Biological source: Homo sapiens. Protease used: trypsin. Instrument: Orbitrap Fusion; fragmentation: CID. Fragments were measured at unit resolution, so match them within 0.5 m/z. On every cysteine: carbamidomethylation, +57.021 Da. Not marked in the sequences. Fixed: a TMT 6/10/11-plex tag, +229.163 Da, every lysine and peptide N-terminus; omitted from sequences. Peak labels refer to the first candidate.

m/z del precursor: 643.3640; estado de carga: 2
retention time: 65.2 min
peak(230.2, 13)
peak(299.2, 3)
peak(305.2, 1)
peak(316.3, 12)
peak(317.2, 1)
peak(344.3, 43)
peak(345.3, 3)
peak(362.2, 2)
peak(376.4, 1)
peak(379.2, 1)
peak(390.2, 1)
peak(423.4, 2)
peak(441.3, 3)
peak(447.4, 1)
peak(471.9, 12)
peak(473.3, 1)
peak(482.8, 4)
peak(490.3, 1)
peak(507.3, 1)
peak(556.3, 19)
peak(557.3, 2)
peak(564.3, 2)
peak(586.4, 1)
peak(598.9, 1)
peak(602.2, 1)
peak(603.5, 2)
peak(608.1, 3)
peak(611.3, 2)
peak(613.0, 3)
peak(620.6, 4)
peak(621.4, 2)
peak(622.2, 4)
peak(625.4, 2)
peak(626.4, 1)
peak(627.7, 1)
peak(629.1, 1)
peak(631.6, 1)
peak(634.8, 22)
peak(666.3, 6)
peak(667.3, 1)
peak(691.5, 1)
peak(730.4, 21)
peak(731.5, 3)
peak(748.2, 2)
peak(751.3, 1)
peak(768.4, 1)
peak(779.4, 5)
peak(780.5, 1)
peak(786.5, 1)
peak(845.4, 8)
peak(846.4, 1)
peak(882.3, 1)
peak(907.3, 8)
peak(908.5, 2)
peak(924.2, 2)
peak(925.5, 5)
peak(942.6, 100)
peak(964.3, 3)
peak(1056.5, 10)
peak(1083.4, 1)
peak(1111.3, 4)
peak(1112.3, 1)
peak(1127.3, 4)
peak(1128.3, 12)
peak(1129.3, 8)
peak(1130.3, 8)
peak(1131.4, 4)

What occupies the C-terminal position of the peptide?
The residue is arginine (R).

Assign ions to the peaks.
845.4 = y7; 942.6 = y8 +P; 471.9 = y8^2; 344.3 = b1 +N; 441.3 = b2 +P; 666.3 = b4 +PQ; 779.4 = b5 +L; 907.3 = b6 +Q; 362.2 = y3-NH3; 730.4 = y6-H2O; 925.5 = y8-NH3; 316.3 = a1; 667.3 = b4+i; 780.5 = b5+i; 846.4 = y7+i; 908.5 = b6+i

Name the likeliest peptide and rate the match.
NPPQLQGFR, high, 99%

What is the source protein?
Signal transducer and activator of transcription 2 (STAT2, P52630), residues 366 to 374.